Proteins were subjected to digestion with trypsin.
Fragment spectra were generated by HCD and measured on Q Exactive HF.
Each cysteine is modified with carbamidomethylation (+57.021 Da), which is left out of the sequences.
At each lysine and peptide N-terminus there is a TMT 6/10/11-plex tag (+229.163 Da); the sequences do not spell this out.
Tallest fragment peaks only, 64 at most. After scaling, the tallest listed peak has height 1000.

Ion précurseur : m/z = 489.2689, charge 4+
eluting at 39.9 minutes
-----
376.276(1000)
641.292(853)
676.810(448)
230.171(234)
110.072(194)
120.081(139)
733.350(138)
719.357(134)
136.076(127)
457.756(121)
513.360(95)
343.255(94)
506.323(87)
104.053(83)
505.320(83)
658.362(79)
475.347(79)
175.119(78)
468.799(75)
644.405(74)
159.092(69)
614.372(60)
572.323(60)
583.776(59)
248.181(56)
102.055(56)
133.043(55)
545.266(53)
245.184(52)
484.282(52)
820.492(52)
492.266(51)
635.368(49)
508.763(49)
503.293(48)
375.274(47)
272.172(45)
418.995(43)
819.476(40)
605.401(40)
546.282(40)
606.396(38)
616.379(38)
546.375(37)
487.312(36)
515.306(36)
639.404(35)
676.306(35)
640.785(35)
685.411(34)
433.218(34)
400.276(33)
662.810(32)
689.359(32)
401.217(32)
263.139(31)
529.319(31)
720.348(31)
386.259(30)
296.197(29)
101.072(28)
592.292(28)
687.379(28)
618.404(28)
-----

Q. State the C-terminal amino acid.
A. K (lysine).

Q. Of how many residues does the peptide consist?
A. A total of 13 residues.

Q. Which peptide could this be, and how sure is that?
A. {"FDANMRSDDALLK": 0.99}

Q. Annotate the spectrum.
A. 104.053 is immonium M | 120.081 is immonium F | 230.171 is whole tag | 245.184 is y2²⁺ | 376.276 is y1 | 492.266 is b2 | 583.776 is b8²⁺ | 641.292 is b9²⁺ | 676.810 is b10²⁺ | 687.379 is y10-H2O²⁺ | 733.350 is b11²⁺

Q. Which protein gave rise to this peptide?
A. Somatotropin (Gh1, P01244), residues 170 to 182.

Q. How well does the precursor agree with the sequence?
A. A theoretical m/z of 489.2672 puts the error at +3.6 ppm.

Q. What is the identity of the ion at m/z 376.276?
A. You are looking at y1 at m/z 376.276, which corresponds to the last residue (K), charge 1+.

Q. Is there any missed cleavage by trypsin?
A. 1, C-terminal to R6.